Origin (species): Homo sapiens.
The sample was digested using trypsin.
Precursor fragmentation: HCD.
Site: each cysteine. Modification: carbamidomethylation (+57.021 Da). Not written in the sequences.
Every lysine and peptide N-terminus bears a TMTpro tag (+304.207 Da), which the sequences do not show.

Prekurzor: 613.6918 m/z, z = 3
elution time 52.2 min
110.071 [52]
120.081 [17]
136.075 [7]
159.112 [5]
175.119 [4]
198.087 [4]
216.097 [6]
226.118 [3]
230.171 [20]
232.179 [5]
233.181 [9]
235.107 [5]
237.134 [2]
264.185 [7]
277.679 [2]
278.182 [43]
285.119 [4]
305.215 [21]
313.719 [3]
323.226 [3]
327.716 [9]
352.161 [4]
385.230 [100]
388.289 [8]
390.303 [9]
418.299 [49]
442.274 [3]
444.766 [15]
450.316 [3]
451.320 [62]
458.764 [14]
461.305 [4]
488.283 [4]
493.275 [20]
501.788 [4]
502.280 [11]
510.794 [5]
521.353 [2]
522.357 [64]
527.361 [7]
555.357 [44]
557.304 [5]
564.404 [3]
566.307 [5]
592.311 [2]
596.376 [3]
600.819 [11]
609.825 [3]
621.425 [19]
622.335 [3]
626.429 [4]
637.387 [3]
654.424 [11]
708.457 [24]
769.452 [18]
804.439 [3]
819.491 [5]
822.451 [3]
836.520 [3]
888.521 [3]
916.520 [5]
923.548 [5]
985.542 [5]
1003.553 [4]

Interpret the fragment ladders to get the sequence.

For precursor m/z 613.6918 and charge 3+: neutral mass 1838.054 Da.

The y ladder begins at 19.018 (water plus a proton) and is read from the C-terminus:
y1 451.320: +432.302 = K(+304.21)
y2 522.357: +71.037 = A
y3 621.425: +99.068 = V
y4 708.457: +87.032 = S
y5 836.520: +128.063 = Q
y6 923.548: +87.028 = S
Mass difference, last y ion to MH+: 915.51 = an unresolved gap

b series, read from the N-terminus, beginning at a proton (1.007):
b1 418.299: +417.292 = L/I with the terminal +304.21
b2 555.357: +137.058 = H
b3 654.424: +99.067 = V
b4 769.452: +115.028 = D
b5 916.520: +147.068 = F
b6 1003.553: +87.033 = S

The matched sequence, IHVDFSQSVAK, has a theoretical mass of 1838.055 Da. The ladders do not distinguish L from I.

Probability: 0.99
Peaks accounted for:
mz,ion
110.071,immonium H
120.081,immonium F
198.087,internal SQ-H2O
216.097,internal SQ
235.107,internal FS
237.134,internal HV
278.182,b2++
305.215,intact tag
327.716,b3++
352.161,internal HVD
385.230,b4++
390.303,a1+
418.299,b1+
451.320,y1+
458.764,b5++
493.275,b6-H2O++
502.280,b6++
522.357,y2+
527.361,a2+
555.357,b2+
557.304,b7-H2O++
566.307,b7++
600.819,b8-H2O++
609.825,b8++
621.425,y3+
626.429,a3+
654.424,b3+
708.457,y4+
769.452,b4+
819.491,y5-NH3+
836.520,y5+
888.521,a5+
916.520,b5+
923.548,y6+
985.542,b6-H2O+
1003.553,b6+